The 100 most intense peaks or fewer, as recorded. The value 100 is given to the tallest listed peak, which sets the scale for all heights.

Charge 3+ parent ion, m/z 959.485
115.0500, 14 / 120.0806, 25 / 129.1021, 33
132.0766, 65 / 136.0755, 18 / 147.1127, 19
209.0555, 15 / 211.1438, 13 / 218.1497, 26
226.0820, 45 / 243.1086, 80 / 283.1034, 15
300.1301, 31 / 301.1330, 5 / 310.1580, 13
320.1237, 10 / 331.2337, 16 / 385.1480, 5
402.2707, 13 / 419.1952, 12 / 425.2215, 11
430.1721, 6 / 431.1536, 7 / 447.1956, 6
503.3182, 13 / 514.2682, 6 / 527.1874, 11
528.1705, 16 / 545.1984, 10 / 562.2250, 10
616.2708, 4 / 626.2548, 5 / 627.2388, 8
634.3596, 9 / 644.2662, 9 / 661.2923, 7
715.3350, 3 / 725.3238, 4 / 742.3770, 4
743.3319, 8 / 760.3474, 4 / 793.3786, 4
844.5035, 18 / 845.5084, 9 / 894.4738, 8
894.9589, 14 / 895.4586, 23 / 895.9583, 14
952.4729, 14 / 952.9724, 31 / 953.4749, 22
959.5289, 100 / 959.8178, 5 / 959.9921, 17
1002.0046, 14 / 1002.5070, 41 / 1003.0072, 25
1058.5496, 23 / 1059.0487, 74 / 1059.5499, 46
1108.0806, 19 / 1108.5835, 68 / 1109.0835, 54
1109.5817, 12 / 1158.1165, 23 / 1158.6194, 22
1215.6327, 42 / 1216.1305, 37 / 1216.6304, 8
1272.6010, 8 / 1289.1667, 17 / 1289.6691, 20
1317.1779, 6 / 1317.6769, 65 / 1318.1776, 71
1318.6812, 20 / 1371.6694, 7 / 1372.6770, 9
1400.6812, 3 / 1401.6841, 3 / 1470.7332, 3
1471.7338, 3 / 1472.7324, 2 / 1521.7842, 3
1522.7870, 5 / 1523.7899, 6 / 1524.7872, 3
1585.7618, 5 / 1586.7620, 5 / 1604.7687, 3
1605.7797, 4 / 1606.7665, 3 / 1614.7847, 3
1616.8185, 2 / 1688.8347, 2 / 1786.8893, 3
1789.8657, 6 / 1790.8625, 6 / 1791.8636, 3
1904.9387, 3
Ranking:
#1 NQGFDVVLVDTAGRMQDNAPLMTALAK with an M+1 precursor [45%]
#2 NQGFDVVLVDTAGRMQDN(deam)APLMTALAK [25%]
#3 NQGFDVVLVDTAGRMQ(deam)DNAPLMTALAK [10%]
Labelled peaks for the first candidate:
- 120.0806: immonium F
- 129.1021: y1-H2O
- 147.1127: y1
- 218.1497: y2
- 226.0820: b2-NH3
- 243.1086: b2
- 283.1034: b3-NH3
- 300.1301: b3
- 301.1330: b3 isotope
- 320.1237: int GFD
- 331.2337: y3
- 402.2707: y4
- 419.1952: int GFDV
- 430.1721: b4-NH3
- 447.1956: b4
- 503.3182: y5
- 514.2682: int PLMTA
- 545.1984: b5-NH3
- 562.2250: b5
- 634.3596: y6
- 644.2662: b6-NH3
- 661.2923: b6
- 743.3319: b7-NH3
- 844.5035: y8
- 845.5084: y8 isotope
- 894.9589: y17++
- 895.4586: y17++ isotope
- 895.9583: y17++ 2nd isotope
- 952.4729: y18++
- 952.9724: y18++ isotope
- 953.4749: y18++ 2nd isotope
- 1002.0046: y19++
- 1002.5070: y19++ isotope
- 1003.0072: y19++ 2nd isotope
- 1058.5496: y20++
- 1059.0487: y20++ isotope
- 1059.5499: y20++ 2nd isotope
- 1108.0806: y21++
- 1108.5835: y21++ isotope
- 1109.0835: y21++ 2nd isotope
- 1109.5817: y21++ 3rd isotope
- 1317.1779: y25++
- 1317.6769: y25++ isotope
- 1318.1776: y25++ 2nd isotope
- 1318.6812: y25++ 3rd isotope
- 1586.7620: b15-NH3
- 1616.8185: y15

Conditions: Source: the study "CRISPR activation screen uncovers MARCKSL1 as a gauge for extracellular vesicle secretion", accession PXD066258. Source species: Homo sapiens. The proteins had been digested by trypsin. Fragmentation was carried out by HCD.